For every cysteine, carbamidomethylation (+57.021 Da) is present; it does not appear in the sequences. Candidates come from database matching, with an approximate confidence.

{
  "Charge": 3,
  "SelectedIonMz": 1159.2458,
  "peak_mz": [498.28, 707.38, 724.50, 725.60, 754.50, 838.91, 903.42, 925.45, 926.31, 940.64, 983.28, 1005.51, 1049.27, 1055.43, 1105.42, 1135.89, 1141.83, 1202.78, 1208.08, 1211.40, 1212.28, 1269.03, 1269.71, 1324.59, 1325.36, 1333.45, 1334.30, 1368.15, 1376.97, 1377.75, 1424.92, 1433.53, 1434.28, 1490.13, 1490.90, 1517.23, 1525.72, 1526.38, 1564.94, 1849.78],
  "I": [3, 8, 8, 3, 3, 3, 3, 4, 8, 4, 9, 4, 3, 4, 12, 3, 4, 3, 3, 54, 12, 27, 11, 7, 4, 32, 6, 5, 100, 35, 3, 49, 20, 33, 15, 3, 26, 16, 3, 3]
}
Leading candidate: GAANLALISEDPDLMDGIDSQK(+8.01)LQAFQQQNAR(+10.01)
P(correct): 90%
Error: -0.4 ppm
Intensity explained: 68%
Cleavages seen: 11 of 31
Source protein: Aminopeptidase PepS (pepS, A0A0H3K9D2)
Location: 100-131
Taxon: Staphylococcus aureus
Residues the ladder does not order: G1-L5, A6-L7, P12-D13, L14-M15, G17-D19, S20-F26, Q27-R32
Peak labels: 707.38 b8-NH3, 724.50 b8, 725.60 b8 iso1, 754.50 y6, 925.45 y16 2+, 940.64 b10, 983.28 y17 2+, 1105.42 y19 2+, 1211.40 y21 2+, 1269.03 y22 2+, 1333.45 y23 2+, 1376.97 y24 2+, 1433.53 y25 2+, 1490.13 y26 2+ or b28 2+, 1525.72 y27 2+, 1564.94 y13, 1849.78 y16

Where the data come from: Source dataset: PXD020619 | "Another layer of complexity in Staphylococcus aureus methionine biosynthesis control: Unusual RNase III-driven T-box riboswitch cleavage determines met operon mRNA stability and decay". Sampled organism(s): Staphylococcus aureus subsp. aureus str. Newman. Sample details: strain: Newman; material: cells; medium: chemically defined medium without methionine; treatment: methionine addition after methionine deprivation; dose: 10 mM methionine. The protease used was trypsin. MS2 resolution: low (0.5 m/z tolerance).